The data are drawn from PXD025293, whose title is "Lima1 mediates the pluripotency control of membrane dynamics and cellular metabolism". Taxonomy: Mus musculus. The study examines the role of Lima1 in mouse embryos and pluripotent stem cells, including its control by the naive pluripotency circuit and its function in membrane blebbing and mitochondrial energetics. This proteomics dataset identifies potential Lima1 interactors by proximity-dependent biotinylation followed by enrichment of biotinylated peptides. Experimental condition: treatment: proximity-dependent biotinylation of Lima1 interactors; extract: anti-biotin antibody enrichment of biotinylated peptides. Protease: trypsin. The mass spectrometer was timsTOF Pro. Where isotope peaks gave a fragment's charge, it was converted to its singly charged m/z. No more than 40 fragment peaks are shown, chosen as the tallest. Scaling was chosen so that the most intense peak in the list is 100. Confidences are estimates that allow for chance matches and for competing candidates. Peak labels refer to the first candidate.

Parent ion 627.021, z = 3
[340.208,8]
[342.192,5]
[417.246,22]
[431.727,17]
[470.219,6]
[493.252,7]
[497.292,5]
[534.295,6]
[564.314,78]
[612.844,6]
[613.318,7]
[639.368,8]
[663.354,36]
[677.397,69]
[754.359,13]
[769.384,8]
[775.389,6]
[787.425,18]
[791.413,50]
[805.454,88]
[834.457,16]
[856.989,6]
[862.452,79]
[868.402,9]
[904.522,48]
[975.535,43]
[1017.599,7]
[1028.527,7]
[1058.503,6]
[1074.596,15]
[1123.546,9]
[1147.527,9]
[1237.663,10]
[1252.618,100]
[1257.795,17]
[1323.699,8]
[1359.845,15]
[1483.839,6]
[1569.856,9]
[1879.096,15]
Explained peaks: 417.246: y3 +LER; 564.314: y4 +F; 677.397: y5 +L; 805.454: y6 +Q; 904.522: y7 +V; 1017.599: y8 +L; 493.252: b5; 663.354: b7 +AV; 791.413: b8 +Q; 862.452: b9 +A; 431.727: b9++; 975.535: b10 +L; 1074.596: b11 +V; 834.457: a9
Candidate peptides: {"AGQVHAVQALVQLFLER": "confident"}
PTMs: none | Theoretical neutral mass: 1878.0476 Da | Explained intensity: 64% | Backbone bonds with an ion: 9 of 16 | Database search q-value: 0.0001 | Protein's organism: Mus musculus | Neutral mass: 1878.041 Da | Termini: one end was not made by the enzyme